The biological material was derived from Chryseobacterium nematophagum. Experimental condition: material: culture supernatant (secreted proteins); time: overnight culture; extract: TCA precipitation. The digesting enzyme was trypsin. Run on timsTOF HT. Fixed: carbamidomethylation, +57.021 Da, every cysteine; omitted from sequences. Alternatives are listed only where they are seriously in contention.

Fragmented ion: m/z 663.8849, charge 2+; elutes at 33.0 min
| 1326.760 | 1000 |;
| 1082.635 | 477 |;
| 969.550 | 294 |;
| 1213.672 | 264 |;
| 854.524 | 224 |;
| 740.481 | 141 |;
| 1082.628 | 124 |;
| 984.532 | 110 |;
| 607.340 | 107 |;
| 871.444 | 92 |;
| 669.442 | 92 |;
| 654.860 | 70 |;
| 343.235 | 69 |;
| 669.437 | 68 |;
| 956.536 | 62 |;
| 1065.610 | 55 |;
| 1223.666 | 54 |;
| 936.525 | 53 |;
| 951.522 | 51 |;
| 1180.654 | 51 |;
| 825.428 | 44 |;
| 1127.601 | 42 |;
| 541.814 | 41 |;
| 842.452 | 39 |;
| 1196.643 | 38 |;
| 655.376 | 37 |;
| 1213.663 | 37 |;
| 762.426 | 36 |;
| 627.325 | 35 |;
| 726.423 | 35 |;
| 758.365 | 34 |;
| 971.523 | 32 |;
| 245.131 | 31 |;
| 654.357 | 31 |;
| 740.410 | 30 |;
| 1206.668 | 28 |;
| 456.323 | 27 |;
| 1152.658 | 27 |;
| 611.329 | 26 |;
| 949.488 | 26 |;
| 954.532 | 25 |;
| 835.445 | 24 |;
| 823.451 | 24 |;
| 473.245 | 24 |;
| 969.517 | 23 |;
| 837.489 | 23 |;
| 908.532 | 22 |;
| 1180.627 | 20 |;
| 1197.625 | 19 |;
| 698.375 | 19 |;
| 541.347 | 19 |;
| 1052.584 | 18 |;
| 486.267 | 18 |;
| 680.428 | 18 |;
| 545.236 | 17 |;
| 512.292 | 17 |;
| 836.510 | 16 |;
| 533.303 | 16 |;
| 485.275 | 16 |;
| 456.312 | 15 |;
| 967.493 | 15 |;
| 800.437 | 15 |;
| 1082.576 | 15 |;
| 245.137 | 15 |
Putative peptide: IMLDNAGRLPVK [99%]
Molecular formula: C58H103N17O16S; Calculated mass: 1325.7489 Da; Intensity explained: 73%; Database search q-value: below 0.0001; Precursor neutral mass: 1325.755 Da
Fragment assignments: 245.131 = b2 | 343.235 = y3 | 456.323 = y4 | 473.245 = b4 | 485.275 = y9^2 | 533.303 = y10-NH3^2 | 541.814 = y10^2 | 607.340 = y11^2 | 655.376 = p-NH3^2 | 669.442 = y6 | 740.481 = y7 | 837.489 = y8-NH3 | 854.524 = y8 | 871.444 = b8 | 956.536 = a9 | 967.493 = b9-NH3 | 969.550 = y9 | 984.532 = b9 | 1065.610 = y10-NH3 | 1082.635 = y10 | 1152.658 = a11 | 1180.654 = b11 | 1196.643 = y11-NH3 | 1213.672 = y11 | 1326.760 = p